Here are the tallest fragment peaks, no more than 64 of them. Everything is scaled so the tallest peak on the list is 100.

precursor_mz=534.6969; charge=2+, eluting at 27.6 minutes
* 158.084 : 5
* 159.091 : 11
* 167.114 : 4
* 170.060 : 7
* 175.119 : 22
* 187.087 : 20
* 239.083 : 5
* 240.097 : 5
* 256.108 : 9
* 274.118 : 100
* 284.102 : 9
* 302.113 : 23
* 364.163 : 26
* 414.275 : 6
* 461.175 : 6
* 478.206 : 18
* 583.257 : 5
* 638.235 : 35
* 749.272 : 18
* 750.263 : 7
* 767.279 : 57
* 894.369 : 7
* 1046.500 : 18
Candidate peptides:
1. DWEC[Carbamidomethyl]NC[Carbamidomethyl]GK	confident, 98%
Modifications: carbamidomethylation on C4 and carbamidomethylation on C6
Precursor error: -0.8 ppm
Share of listed intensity explained: 72%
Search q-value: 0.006
Measured neutral mass: 1067.379 Da
Fragment ions: imm(W) (159.091), a2 (274.118), b2-H2O (284.102), b2 (302.113), y3 (364.163), y4-NH3 (461.175), y4 (478.206), y5 (638.235), y6-H2O (749.272), y6 (767.279)

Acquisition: The sample was taken from Nitrospira marina Nb-295. Experimental condition: strain: Nb-295; material: cells. Protease used: trypsin. The instrument was Q Exactive.